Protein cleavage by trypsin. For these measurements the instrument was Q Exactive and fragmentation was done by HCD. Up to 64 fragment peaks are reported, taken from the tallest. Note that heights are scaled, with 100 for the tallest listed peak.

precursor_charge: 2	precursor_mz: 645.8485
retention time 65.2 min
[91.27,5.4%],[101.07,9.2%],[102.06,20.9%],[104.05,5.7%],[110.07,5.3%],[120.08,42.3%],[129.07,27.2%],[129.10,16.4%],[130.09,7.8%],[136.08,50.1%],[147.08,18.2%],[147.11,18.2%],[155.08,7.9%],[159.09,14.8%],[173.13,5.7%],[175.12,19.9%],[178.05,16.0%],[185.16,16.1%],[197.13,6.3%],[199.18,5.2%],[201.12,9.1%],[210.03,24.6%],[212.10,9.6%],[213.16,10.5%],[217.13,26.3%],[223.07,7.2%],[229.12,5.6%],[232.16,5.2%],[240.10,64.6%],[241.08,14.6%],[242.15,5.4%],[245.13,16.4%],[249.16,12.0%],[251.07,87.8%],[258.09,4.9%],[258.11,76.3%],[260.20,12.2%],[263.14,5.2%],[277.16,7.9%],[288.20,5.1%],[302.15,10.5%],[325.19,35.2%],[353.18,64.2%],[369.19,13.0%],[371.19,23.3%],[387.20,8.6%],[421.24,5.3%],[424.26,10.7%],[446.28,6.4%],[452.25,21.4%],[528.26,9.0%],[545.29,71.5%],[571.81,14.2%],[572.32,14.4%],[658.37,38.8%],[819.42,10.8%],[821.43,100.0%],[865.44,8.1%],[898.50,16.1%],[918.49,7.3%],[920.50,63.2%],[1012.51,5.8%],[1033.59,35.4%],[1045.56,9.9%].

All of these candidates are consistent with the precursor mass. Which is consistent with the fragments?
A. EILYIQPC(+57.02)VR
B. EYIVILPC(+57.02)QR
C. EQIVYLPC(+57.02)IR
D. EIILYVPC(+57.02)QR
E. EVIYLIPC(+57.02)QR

C, peptide EQIVYLPC(+57.02)IR. Matching b and y ions: 1 for A, 1 for B, 9 for C, 1 for D and 2 for E.

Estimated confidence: 0.99
Ion assignments: imm Q = 101.07, a1 = 102.06, imm Y = 136.08, y1 = 175.12, internal-IV-CO = 185.16, internal-IV = 213.16, b2-H2O = 240.10, b2-NH3 = 241.08, internal-QI = 242.15, internal-YL-CO = 249.16, internal-PC(+57.02) = 258.09, b2 = 258.11, internal-VY = 263.14, internal-YL = 277.16, y2 = 288.20, b3-H2O = 353.18, b3 = 371.19, b4-H2O = 452.25, y4-NH3 = 528.26, y4 = 545.29, y5 = 658.37, y6 = 821.43, y7 = 920.50, y8 = 1033.59